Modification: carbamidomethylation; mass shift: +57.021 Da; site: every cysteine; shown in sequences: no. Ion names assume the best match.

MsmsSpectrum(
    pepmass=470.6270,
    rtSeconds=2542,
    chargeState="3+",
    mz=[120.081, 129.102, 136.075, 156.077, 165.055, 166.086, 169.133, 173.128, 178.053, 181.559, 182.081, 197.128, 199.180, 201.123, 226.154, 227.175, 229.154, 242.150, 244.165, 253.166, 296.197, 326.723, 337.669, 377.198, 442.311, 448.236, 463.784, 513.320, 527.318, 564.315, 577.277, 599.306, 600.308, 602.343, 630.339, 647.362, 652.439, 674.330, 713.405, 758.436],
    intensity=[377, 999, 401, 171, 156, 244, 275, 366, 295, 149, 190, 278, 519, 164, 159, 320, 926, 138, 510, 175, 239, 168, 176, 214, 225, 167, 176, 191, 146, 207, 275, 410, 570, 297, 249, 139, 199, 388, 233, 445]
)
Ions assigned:
ion	m/z
y1-H2O	129.10
y2	244.17
b6	758.44
a5	602.34
b5	630.34
y6	652.44
b2-NH3	253.17
y6 2+	326.72
y2-H2O	226.15
b9 2+	527.32
Leading candidate: IRICSKPVVLPK
P(correct): 90%
Next best: none in contention
Modified residues: only the fixed ones
Chemical formula: C64H116N18O15S
Calculated mass: 1408.8588 Da
Matched intensity: 28%
Bond coverage: 4 of 11
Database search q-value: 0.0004
Taxon: Homo sapiens
Observed mass: 1408.859 Da
Specificity: one end was not made by the enzyme
Order taken from the database: I1-S5, P7-V9, P11-K12

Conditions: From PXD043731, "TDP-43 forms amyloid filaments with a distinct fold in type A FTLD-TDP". This one is from Homo sapiens. Protein digestion was performed with chymotrypsin. The peptide ions were fragmented by HCD; the mass spectrometer was Orbitrap Eclipse.